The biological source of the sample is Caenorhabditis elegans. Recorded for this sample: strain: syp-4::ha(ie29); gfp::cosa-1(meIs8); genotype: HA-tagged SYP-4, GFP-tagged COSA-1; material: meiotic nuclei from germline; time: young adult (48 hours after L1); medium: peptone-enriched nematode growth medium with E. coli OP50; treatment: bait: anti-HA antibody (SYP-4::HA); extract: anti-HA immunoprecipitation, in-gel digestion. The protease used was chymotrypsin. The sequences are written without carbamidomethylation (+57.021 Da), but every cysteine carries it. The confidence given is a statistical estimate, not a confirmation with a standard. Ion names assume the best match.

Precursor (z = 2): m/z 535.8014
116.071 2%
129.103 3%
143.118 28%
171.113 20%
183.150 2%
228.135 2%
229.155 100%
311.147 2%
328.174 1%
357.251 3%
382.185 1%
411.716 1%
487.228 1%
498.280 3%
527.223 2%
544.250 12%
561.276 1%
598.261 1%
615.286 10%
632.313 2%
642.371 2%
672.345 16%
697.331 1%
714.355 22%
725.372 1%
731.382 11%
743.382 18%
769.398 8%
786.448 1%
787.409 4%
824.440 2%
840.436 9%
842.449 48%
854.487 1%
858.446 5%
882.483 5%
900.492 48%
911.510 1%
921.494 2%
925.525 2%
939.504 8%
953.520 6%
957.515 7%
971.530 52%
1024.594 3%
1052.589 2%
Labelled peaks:
229.155  y2
357.251  y3
786.448  y7
900.492  y9
971.530  y10
171.113  b2
228.135  b3
498.280  b6
714.355  b8
842.449  b9
939.504  b10
882.483  y9-H2O
953.520  y10-H2O
697.331  b8-NH3
824.440  b9-H2O
921.494  b10-H2O
143.118  a2
911.510  a10
328.174  internal GGGR
Shortlist: {"VAGGGRTDKPL": "99%"}
PTMs: none
Elemental formula: C45H79N15O15
Calculated mass: 1069.5880 Da
Explained intensity: 73%
Cleavages seen: 8 of 10
From protein: Large ribosomal subunit protein uL2 (rpl-8, Q9XVF7)
Position in protein: 169-179
Precursor neutral mass: 1069.588 Da
Residues the ladder does not order: G5-R6, T7-D8